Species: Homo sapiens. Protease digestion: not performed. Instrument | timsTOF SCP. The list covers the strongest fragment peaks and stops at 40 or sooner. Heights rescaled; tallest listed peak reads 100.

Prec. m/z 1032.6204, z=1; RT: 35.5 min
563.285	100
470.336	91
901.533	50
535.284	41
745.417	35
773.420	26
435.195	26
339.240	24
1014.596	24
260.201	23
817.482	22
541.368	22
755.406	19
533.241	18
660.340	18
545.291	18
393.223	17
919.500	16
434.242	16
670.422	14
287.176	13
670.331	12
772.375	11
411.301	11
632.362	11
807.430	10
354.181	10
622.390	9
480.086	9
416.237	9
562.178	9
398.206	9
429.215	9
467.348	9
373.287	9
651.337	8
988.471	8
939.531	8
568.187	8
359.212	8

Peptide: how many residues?
Residues: 9.

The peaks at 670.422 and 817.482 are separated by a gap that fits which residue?
With a residue mass of 147.068, phenylalanine (F) matches the gap of 147.060.

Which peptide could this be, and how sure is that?
KSFEAPIKL 0.99

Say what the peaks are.
260.201 y2, 339.240 internal PIK, 373.287 y3, 435.195 internal SFEA, 470.336 y4, 535.284 a5, 541.368 y5, 545.291 b5-H2O, 563.285 b5, 660.340 b6, 670.422 y6, 755.406 b7-H2O, 773.420 b7, 817.482 y7, 901.533 b8, 1014.596 precursor-H2O

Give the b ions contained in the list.
b5, b6, b7 and b8.

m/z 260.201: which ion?
The ion observed at m/z 260.201 is y2. It represents the last 2 residues (KL), charge 1+.

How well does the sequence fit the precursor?
The m/z should be 1032.6088 in theory, so the error is +11.2 ppm.